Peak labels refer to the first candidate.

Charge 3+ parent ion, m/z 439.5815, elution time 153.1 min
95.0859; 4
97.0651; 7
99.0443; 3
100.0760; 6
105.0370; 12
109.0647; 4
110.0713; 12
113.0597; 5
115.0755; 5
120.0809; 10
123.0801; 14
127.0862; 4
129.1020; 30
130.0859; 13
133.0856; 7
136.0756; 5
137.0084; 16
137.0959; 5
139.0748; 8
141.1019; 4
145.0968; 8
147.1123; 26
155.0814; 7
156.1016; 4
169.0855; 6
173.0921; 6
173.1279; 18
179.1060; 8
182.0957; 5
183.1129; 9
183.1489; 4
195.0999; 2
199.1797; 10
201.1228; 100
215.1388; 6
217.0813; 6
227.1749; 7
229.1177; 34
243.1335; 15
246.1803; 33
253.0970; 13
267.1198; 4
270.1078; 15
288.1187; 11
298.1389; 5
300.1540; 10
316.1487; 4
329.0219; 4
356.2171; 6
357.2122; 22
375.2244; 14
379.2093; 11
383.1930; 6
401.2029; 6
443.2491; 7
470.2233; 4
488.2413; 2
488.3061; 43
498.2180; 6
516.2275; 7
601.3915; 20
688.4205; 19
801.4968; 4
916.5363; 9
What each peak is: 129.1020 is y(1)-H2O; 130.0859 is y(1)-NH3; 145.0968 is internal AT-CO; 147.1123 is y(1); 155.0814 is internal AT-H2O; 173.0921 is internal AT; 199.1797 is internal LI-CO; 201.1228 is a(2); 215.1388 is internal IE-CO; 217.0813 is internal TD; 227.1749 is internal LI; 229.1177 is b(2); 243.1335 is internal IE; 246.1803 is y(2); 270.1078 is internal ATD-H2O; 288.1187 is internal ATD; 298.1389 is internal DLS-H2O; 300.1540 is b(3); 316.1487 is internal DLS; 356.2171 is internal LIE; 357.2122 is y(3)-H2O; 375.2244 is y(3); 383.1930 is b(4)-H2O; 401.2029 is b(4); 443.2491 is internal SLIE; 488.3061 is y(4); 498.2180 is b(5)-H2O; 516.2275 is b(5); 601.3915 is y(5); 688.4205 is y(6); 801.4968 is y(7); 916.5363 is y(8)
Leading candidate: DLATDLSLIEVK
Chance of being right: 99%
PTMs: none
Monoisotopic mass: 1315.7235 Da
Precursor mass error: -0.6 ppm
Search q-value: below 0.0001
Order not shown by the fragments: D1-L2

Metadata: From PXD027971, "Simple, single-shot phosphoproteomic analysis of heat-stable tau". Organisms in this study: Macaca mulatta and Rattus norvegicus. Sample conditions: material: dorsolateral prefrontal cortex; time: 28.6 years of age; age group: aged; extract: heat-stable fraction, total lysate (unenriched). Digestion was done with trypsin. The peptides were measured on Q Exactive.